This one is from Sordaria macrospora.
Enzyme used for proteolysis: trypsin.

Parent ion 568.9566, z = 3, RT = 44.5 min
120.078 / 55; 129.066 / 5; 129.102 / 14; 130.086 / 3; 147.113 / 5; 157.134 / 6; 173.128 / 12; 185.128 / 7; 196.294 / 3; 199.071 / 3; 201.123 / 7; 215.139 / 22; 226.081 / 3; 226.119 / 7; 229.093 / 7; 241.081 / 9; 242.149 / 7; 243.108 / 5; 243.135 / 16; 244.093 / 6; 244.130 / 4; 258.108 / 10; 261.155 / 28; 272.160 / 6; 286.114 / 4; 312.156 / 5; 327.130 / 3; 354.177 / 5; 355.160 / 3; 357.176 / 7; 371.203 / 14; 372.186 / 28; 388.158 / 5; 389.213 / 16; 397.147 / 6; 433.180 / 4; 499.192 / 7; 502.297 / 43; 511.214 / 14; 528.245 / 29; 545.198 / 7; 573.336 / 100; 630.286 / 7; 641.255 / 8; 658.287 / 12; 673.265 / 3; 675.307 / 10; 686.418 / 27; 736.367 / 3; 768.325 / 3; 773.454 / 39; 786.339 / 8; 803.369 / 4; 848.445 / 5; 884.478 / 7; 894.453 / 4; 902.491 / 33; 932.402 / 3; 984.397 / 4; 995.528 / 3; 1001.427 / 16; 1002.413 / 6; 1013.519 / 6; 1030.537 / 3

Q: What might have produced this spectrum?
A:
- IENNGFQESLALQNK: 99%

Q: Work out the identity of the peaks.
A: 147.11 y1 | 261.16 y2 | 389.21 y3 | 502.30 y4 | 573.34 y5 | 686.42 y6 | 773.45 y7 | 902.49 y8 | 1030.54 y9 | 243.14 b2 | 357.18 b3 | 528.25 b5 | 675.31 b6 | 803.37 b7 | 932.40 b8 | 129.10 y1-H2O | 130.09 y1-NH3 | 244.13 y2-NH3 | 371.20 y3-H2O | 372.19 y3-NH3 | 884.48 y8-H2O | 1013.52 y9-NH3 | 511.21 b5-NH3 | 658.29 b6-NH3 | 786.34 b7-NH3 | 1001.43 b9-H2O | 1002.41 b9-NH3 | 215.14 a2 | 157.13 internal-LA-CO | 173.13 internal-SL-CO | 185.13 internal-LA | 201.12 internal-SL | 226.08 internal-EN-H2O | 229.09 internal-NN | 242.15 internal-LQ | 243.11 internal-QN | 244.09 internal-EN | 258.11 internal-QE | 272.16 internal-SLA | 286.11 internal-NNG | 433.18 internal-NNGF | 120.08 immonium F